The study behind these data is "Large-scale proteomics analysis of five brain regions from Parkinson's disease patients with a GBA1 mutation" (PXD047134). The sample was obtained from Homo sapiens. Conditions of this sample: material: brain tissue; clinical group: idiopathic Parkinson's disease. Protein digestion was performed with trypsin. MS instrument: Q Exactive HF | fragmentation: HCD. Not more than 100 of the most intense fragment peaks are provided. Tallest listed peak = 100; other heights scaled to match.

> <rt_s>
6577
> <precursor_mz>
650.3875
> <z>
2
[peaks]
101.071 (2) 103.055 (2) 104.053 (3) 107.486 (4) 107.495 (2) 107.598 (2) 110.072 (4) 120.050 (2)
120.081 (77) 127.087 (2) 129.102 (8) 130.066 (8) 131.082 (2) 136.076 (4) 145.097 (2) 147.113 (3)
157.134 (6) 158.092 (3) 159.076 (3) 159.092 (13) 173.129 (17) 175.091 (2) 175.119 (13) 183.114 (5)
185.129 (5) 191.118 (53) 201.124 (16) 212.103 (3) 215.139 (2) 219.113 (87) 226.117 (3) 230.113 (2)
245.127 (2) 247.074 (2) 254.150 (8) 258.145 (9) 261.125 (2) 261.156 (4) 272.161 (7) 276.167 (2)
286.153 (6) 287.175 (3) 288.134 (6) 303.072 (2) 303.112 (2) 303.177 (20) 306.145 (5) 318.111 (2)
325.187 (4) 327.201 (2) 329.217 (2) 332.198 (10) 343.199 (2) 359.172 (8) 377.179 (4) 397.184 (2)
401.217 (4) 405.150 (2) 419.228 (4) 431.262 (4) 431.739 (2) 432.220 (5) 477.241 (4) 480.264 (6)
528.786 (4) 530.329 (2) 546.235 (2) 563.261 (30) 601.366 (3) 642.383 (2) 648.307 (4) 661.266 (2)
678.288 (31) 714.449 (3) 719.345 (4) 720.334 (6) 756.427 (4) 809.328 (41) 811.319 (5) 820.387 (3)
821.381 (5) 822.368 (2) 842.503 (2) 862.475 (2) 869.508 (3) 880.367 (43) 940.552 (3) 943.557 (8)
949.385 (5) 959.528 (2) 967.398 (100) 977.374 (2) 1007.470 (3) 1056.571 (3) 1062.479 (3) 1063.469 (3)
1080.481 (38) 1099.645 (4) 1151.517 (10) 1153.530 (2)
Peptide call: SLGVTQLAVAVNK
Certainty: probable, 90%
Mods: none; Explained intensity: 11%; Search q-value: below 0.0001; Protein's organism: Homo sapiens; Precursor neutral mass: 1298.760 Da; Residues whose order the peaks leave open: S1-L2
Interpreted peaks: y1 = 147.113 | y2 = 261.156 | y4 = 431.262 | y5 = 530.329 | y6 = 601.366 | y7 = 714.449 | y8 = 842.503 | y9 = 943.557 | y11 = 1099.645 | b2 = 201.124 | b3 = 258.145 | b9 = 869.508 | b10 = 940.552 | y1-H2O = 129.102 | y3-NH3 = 343.199 | b2-H2O = 183.114 | a2 = 173.129 | immonium Q = 101.071
Apparently also in the isolation window: FALSAMDMEQR (2+, m/z 649.80): y1 = 175.119 | b2 = 219.113 | y2 = 303.177 | b3 = 332.198 | b4 = 419.228 | y3 = 432.220 | y4 = 563.261 | y5 = 678.288 | y6 = 809.328 | y7 = 880.367 | y8 = 967.398 | y9 = 1080.481 | y10 = 1151.517